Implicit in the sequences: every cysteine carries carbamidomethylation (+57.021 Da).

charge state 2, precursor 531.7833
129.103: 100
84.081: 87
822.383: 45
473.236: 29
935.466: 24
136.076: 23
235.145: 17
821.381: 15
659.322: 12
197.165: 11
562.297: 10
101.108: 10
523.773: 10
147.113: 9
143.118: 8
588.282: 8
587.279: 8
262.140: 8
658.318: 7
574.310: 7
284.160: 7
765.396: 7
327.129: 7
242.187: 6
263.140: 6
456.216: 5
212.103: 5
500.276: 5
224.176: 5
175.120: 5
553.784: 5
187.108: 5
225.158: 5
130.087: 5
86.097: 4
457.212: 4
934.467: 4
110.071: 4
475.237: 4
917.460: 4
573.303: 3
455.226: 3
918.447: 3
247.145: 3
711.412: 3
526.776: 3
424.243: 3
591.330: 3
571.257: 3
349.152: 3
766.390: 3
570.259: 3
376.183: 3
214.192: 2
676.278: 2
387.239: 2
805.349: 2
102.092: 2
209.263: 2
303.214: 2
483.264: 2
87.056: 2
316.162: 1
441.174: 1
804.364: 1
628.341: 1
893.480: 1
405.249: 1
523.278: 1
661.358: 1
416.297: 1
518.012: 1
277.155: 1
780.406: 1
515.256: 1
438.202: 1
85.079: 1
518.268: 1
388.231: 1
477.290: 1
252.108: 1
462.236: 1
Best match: KLYANPNDK, almost certain
Modified residues: none; Precursor mass error: +1.4 ppm; Cleavages seen: 8 of 8
Assignments: 84.081 (K-17 immonium), 86.097 (L/I immonium), 87.056 (N immonium), 101.108 (a1), 129.103 (y1-18), 130.087 (y1-17), 136.076 (Y immonium), 147.113 (y1), 214.192 (a2), 224.176 (b2-18), 225.158 (b2-17), 242.187 (b2), 262.140 (y2), 327.129 (int(PND)), 349.152 (int(YAN)), 376.183 (y3), 387.239 (b3-18), 405.249 (b3), 441.174 (int(NPND)), 455.226 (y4-18), 462.236 (int(LYAN)), 473.236 (y4), 573.303 (b5-17), 587.279 (y5), 658.318 (y6), 821.381 (y7), 934.467 (y8)

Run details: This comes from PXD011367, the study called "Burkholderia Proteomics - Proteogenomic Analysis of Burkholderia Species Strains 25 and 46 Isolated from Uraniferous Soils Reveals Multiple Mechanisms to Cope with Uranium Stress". organism=Burkholderia sp. H5.7(2011). Conditions of this sample: strain: SRS-46; genome: SAMN08567954; material: cells; treatment: untreated (no uranium); dose: 0 µM uranium; time: 1 day; medium: 4 M medium with 0.04% yeast extract. The digest was prepared with trypsin. Data acquired on Q Exactive.